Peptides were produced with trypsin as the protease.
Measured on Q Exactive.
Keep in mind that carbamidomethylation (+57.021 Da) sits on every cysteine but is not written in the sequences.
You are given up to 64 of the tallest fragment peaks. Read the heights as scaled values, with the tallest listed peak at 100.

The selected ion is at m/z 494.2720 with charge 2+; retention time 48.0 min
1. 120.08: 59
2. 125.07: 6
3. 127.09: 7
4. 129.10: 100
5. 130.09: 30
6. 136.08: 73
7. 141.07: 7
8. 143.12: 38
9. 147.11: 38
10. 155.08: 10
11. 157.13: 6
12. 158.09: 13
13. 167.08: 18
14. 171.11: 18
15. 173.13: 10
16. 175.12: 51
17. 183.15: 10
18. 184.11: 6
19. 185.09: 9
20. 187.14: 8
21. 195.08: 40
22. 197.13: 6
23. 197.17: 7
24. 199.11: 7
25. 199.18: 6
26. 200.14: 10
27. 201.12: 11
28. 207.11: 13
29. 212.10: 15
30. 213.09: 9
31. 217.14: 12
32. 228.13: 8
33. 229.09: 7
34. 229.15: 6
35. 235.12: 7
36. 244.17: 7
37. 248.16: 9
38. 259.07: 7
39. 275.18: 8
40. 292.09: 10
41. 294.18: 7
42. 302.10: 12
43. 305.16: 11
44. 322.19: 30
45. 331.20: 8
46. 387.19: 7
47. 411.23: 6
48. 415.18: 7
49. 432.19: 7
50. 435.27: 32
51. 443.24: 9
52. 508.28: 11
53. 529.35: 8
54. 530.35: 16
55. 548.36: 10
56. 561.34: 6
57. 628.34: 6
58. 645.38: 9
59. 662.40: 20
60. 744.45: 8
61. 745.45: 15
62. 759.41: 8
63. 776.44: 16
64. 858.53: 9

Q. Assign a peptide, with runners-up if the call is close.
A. NPNNIIFR [99%]

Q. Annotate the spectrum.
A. 120.08 [Imm-F]; 175.12 [y1+]; 195.08 [b2-NH3+]; 435.27 [y3+]; 322.19 [y2+]; 662.40 [y5+]; 530.35 [y4-H2O+]; 776.44 [y6+]; 212.10 [b2+]; 158.09 [y1-NH3+]; 305.16 [y2-NH3+]; 548.36 [y4+]; 645.38 [y5-NH3+]; 759.41 [y6-NH3+]; 184.11 [a2+]

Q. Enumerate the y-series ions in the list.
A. y1, y2, y3, y4, y5 and y6.

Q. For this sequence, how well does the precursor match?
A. The m/z calculates to 494.2722, so the error is -0.3 ppm.

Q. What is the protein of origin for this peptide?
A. Oligopeptide/dipeptide ABC transporter, permease protein (TDE_1074, Q73NS8), residues 113 to 120.